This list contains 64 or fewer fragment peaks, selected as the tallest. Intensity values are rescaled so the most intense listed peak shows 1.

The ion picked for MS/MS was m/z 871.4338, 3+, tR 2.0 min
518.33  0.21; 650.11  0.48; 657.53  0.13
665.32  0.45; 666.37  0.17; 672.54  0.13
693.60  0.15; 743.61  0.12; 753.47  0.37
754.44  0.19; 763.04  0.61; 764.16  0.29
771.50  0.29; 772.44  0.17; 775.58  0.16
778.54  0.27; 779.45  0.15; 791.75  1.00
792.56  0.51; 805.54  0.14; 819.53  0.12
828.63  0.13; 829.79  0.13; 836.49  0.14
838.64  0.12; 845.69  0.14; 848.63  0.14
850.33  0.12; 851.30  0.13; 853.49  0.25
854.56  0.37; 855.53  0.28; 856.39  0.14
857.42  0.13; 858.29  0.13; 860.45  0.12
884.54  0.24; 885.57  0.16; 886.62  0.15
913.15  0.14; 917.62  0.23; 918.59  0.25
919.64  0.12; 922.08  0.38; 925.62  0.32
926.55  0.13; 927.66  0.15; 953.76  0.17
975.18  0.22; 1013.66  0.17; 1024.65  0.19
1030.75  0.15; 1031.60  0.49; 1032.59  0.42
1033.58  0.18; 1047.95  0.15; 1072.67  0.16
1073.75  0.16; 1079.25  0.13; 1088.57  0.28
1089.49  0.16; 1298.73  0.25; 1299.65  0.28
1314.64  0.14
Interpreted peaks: 518.33 -> y(4), 650.11 -> y(10)++, 665.32 -> y(5), 666.37 -> y(5) isotope, 753.47 -> b(8)-H2O, 754.44 -> b(8)-H2O isotope, 763.04 -> y(12)++, 771.50 -> b(8), 772.44 -> b(8) isotope, 778.54 -> y(6), 779.45 -> y(6) isotope, 791.75 -> y(13)++, 884.54 -> b(9), 885.57 -> b(9) isotope, 925.62 -> y(7), 926.55 -> y(7) isotope, 1031.60 -> b(10), 1072.67 -> y(8), 1079.25 -> y(18)++, 1088.57 -> b(11), 1089.49 -> b(11) isotope, 1298.73 -> y(10), 1314.64 -> b(13)
Putative peptide: (ac)-ATGIADTVLFGPEPEFFLFDDIR
Probability: 0.70
Next best: other (confidence 0.30)
Neutral mass: 2611.280 Da

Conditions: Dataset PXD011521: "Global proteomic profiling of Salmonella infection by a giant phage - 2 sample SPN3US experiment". The proteins underwent trypsin digestion. Analysis was carried out on LTQ Orbitrap Velos. Fragment tolerance: 0.5 m/z.